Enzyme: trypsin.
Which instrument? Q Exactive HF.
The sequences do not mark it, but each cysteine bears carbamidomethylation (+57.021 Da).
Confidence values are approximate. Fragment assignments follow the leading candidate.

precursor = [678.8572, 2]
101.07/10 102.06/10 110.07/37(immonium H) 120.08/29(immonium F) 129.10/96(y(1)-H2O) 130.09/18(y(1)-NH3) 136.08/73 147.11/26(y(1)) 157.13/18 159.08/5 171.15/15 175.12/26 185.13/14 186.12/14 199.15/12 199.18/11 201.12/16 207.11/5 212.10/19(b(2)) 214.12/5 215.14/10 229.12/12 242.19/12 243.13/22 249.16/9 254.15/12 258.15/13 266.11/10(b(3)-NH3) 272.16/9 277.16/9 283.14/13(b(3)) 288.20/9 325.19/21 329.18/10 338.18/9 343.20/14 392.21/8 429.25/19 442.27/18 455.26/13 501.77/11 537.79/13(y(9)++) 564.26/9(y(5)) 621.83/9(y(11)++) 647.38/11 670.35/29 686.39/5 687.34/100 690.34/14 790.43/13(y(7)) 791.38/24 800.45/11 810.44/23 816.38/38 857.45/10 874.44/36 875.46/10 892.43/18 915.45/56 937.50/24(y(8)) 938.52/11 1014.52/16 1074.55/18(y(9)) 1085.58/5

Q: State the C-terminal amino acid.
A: Lysine, written K.

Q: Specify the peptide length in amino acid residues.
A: 12 residues long.

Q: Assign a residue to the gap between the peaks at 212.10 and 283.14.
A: Subtraction gives 71.04, which matches the residue mass of alanine (A) (71.04).

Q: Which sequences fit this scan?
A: {"NPAHFLLSTNDK": 0.90}

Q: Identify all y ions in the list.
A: y1, y5, y7, y8, y9 and y11.

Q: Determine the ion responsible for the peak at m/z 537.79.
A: For m/z 537.79, the assignment is y(9)++: the last 9 residues (HFLLSTNDK), charge 2+.

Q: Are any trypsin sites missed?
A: There are none.